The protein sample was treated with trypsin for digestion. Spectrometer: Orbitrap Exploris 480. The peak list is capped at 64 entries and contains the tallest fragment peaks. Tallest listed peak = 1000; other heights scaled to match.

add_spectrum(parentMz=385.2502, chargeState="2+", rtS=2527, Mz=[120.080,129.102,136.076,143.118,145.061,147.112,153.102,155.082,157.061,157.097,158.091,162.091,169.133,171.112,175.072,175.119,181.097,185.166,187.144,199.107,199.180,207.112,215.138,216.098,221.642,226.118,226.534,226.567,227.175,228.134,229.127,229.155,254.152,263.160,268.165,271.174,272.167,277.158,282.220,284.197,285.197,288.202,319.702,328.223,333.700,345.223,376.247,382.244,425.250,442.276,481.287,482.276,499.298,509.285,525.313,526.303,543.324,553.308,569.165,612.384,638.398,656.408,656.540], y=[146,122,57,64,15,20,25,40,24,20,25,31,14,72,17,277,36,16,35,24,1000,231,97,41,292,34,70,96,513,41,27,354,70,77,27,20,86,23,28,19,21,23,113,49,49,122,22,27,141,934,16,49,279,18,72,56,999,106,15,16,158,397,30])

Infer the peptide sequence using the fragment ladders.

The precursor ion at m/z 385.2502 carries charge 2+, so its neutral mass is 768.486 Da.

y series, read from the C-terminus, beginning at water plus a proton (19.018):
y1 175.119: +156.101 = R
y2 288.202: +113.083 = L/I
y3 345.223: +57.021 = G
y4 442.276: +97.053 = P
y5 543.324: +101.048 = T
y6 656.408: +113.084 = L/I
Gap from the last y ion to MH+: 113.09 = L/I

The b ions, taken from the N-terminus, build up from a proton (1.007):
b2 227.175: +226.168 = maybe L/I + L/I
b3 328.223: +101.048 = T

Result: ILTPGLR, 768.486 Da (calculated). Note that the steps do not separate L from I.

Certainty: 0.99
Ions assigned:
143.118	internal GL-CO
155.082	internal PG
158.091	y1-NH3
171.112	internal GL
175.119	y1
181.097	internal TP-H2O
187.144	internal LT-CO
199.107	internal TP
199.180	a2
215.138	internal LT
221.642	y4++
227.175	b2
263.160	y5-H2O++
268.165	internal PGL
271.174	y2-NH3
272.167	y5++
288.202	y2
319.702	y6-H2O++
328.223	b3
345.223	y3
376.247	prec-H2O++
425.250	y4-NH3
442.276	y4
525.313	y5-H2O
526.303	y5-NH3
543.324	y5
638.398	y6-H2O
656.408	y6